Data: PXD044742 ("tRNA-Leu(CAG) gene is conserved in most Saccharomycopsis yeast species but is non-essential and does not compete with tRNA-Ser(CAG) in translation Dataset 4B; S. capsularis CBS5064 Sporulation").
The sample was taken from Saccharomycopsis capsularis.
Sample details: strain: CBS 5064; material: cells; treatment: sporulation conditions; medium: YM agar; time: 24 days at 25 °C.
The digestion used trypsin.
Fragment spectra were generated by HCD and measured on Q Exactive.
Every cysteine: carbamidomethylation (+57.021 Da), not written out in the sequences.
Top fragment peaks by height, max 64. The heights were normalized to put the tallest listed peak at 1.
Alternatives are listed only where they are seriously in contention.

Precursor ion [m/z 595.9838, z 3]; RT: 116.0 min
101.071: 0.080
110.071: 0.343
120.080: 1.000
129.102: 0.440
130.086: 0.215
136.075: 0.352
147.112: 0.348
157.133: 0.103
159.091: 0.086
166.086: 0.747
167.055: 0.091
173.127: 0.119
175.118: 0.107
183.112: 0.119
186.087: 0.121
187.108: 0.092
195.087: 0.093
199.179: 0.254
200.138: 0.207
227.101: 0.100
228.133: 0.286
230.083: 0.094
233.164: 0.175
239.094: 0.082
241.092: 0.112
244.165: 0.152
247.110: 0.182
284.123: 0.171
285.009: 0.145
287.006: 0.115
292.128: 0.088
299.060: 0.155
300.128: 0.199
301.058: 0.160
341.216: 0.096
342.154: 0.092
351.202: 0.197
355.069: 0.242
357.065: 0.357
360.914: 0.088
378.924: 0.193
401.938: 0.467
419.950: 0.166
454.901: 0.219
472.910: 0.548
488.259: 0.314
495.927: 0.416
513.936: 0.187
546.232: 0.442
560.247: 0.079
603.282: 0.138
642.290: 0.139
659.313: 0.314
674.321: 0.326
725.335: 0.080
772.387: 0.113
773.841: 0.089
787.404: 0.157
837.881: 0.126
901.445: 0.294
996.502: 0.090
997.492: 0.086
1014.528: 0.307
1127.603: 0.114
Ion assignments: y1 at 147.112, y3 at 351.202, y4 at 488.259, y5 at 603.282, y6 at 674.321, y7 at 787.404, y8 at 901.445, y9 at 1014.528, y10 at 1127.603, b2 at 247.110, b5 at 546.232, b6 at 659.313, b7 at 772.387, y1-18 at 129.102, y1-17 at 130.086, y9-17 at 997.492, b2-64 at 183.112, b6-17 at 642.290, internal GQN at 300.128, internal NLI at 341.216, internal HGF at 342.154, Q immonium at 101.071, H immonium at 110.071, F immonium at 120.080
Best match: VM(ox)GQNLILNIADHGFK
P(correct): 0.99
Other contenders: nothing close
Modified residues: oxidation on M2; Molecular formula: C79H128N22O23S; Calculated mass: 1784.9243 Da; Mass error: +2.9 ppm; Matched intensity: 44%; Cleavages seen: 11 of 15; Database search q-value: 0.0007; Source protein: 6-phosphogluconate dehydrogenase, decarboxylating (DASC09_037920, A0AAV5QPG0); Location: 14-29